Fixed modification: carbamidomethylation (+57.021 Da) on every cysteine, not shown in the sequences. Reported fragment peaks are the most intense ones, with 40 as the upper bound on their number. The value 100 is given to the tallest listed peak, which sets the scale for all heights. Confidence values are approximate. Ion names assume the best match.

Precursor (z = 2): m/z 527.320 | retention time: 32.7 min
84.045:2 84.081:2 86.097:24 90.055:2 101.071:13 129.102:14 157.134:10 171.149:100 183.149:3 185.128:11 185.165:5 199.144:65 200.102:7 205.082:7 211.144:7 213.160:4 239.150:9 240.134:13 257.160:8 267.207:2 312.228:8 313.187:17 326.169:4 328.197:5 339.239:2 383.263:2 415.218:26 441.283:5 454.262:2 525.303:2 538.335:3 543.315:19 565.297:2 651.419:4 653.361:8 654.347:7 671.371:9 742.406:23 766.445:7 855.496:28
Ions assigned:
- 90.055: y1 +A
- 205.082: y2 +D
- 415.218: y4 +PL
- 543.315: y5 +K
- 671.371: y6 +Q
- 742.406: y7 +A
- 855.496: y8 +L
- 199.144: b2 +VV
- 312.228: b3 +L
- 383.263: b4 +A
- 525.303: y5-H2O
- 653.361: y6-H2O
- 654.347: y6-NH3
- 171.149: a2
- 157.134: internal-LA-CO
- 183.149: internal-PL-CO
- 185.128: internal-LA
- 185.165: internal-VL-CO
- 200.102: internal-AQ
- 211.144: internal-PL
- 213.160: internal-VL
- 257.160: internal-QK
- 313.187: internal-LAQ
- 326.169: internal-PLD
- 328.197: internal-AQK
- 339.239: internal-KPL
- 441.283: internal-LAQK
- 84.045: immonium Q-NH3
- 84.081: immonium K-NH3
- 86.097: immonium L/I
- 101.071: immonium Q
Candidate sequences:
1. VVLAQKPLDA (0.99)
PTMs: none; Elemental formula: C48H84N12O14; Calculated monoisotopic mass: 1052.6230 Da; Intensity explained: 88%; Cleavages seen: 7 of 9; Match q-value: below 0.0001; Organism: Sordaria macrospora; Measured neutral mass: 1052.625 Da

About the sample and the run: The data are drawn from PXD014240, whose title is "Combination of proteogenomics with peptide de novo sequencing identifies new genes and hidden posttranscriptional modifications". organism=Sordaria macrospora. Sample details: strain: R19027 (wild type); genotype: wild type; genome: PRJNA391581; material: mycelium; time: 7 days; medium: BMM liquid medium; method: trypsin digestion, pH 8. The proteins were cleaved with trypsin.